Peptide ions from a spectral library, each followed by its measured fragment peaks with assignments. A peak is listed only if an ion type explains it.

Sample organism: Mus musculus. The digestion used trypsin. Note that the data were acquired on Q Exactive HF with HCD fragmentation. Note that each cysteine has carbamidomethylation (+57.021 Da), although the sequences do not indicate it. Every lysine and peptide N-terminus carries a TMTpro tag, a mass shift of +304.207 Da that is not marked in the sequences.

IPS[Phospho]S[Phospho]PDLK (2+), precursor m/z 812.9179
213.09 28 internal-PD
305.21 573 tag ion
390.30 611 a1+
418.30 999 b1+
451.32 430 y1+
564.41 327 y2+
584.37 31 b3-H3PO4+
679.43 31 y3+
776.49 202 y4+
845.51 117 y5-H3PO4+
Probability: 0.99

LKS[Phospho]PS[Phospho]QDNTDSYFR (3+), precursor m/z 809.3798
120.08 126 F immonium
136.08 128 Y immonium
158.09 89 y1-NH3+
175.12 396 y1+
305.16 114 y2-NH3+
305.21 425 tag ion
322.19 71 y2+
390.30 206 a1+
418.30 460 b1+
425.80 63 b2++
460.32 459 b3-H3PO4++
485.25 64 y3+
554.27 76 y4-H2O+
555.26 48 y4-NH3+
572.28 999 y4+
687.31 51 y5+
788.36 56 y6+
884.39 61 y7-H2O+
902.40 363 y7+
919.62 55 b3-H3PO4+
1017.43 89 y8+
1145.48 56 y9+
1214.51 55 y10-H3PO4+
1311.56 323 y11-H3PO4+
Probability: 0.99